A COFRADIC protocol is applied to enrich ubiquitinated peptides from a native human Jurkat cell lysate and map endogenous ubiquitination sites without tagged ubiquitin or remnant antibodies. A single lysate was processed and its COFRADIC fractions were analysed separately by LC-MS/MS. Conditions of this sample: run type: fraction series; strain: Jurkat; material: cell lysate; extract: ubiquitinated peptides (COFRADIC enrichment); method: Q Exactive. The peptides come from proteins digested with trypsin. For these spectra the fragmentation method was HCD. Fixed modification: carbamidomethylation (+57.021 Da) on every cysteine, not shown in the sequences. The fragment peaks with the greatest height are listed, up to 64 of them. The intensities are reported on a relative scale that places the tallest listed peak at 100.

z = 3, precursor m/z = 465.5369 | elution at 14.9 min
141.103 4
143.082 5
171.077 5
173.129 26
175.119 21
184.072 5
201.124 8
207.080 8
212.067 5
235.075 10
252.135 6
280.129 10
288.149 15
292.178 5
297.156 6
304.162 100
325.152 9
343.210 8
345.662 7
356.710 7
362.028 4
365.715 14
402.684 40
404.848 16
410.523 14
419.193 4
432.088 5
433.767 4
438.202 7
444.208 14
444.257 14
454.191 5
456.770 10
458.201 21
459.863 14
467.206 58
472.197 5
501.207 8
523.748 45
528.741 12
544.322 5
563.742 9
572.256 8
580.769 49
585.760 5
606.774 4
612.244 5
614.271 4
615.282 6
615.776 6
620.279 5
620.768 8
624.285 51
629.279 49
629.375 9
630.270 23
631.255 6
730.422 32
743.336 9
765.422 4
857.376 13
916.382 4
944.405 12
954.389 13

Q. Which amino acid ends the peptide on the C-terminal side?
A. That is arginine (R).

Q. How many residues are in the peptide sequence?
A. 11 residues in total.

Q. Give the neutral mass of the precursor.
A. Neutral mass: 1393.589 Da; formula: (m/z − 1.00728) × 3.

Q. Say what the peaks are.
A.
mz,ion
175.12,y1
304.16,y2
419.19,y3
288.15,y4²⁺
345.66,y5²⁺
402.68,y6²⁺
467.21,y7²⁺
523.75,y8²⁺
580.77,y9²⁺
624.29,y10²⁺
235.08,b2
916.38,y7-NH3
458.20,y7-H2O²⁺
572.26,y9-NH3²⁺
615.28,y10-H2O²⁺
615.78,y10-NH3²⁺
171.08,b2-CH4SO
207.08,a2
444.21,p-CH4SO³⁺
459.86,p-NH3³⁺
501.21,internal NDRD

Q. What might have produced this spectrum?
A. M(+15.99)SNLENDRDER
Confidence: secure

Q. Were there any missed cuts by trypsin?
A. 1 missed: after R8.

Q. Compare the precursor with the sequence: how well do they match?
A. The error is -0.2 ppm relative to the theoretical m/z of 465.5370.

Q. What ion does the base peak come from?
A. The peak at m/z 304.162 belongs to y2, i.e. the last 2 residues (ER), charge 1+.